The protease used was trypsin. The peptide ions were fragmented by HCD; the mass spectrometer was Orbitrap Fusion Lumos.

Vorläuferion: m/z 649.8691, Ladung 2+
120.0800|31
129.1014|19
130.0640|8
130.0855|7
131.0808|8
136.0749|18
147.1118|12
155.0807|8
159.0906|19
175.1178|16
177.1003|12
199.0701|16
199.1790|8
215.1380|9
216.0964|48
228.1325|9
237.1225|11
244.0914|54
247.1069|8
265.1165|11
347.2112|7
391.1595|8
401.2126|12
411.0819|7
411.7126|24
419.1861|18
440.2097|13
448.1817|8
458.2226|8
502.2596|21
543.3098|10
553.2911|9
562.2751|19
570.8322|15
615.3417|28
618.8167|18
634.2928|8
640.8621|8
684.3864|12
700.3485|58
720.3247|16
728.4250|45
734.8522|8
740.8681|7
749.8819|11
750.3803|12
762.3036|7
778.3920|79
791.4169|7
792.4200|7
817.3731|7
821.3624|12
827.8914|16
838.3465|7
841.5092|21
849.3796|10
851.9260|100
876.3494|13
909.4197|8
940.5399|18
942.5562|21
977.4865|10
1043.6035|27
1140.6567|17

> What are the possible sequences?
(+57.02)-TPTTILLTPER (strong, 90%)

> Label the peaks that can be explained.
{"a1": 131.0808, "y1": 175.1178, "a2": 228.1325, "y3": 401.2126, "b4-H2O": 440.2097, "b4": 458.2226, "y4": 502.2596, "b5-H2O": 553.2911, "y10++": 570.8322, "y5": 615.3417, "precursor-H2O++": 640.8621, "b6": 684.3864, "y6": 728.4250, "y7": 841.5092, "y8": 942.5562, "y9": 1043.6035, "y10": 1140.6567}

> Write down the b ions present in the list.
b4 and b6.

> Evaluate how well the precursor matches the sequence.
Referenced to the computed m/z of 649.8694, the error is -0.4 ppm.

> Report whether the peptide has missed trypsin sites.
Missed sites: 0.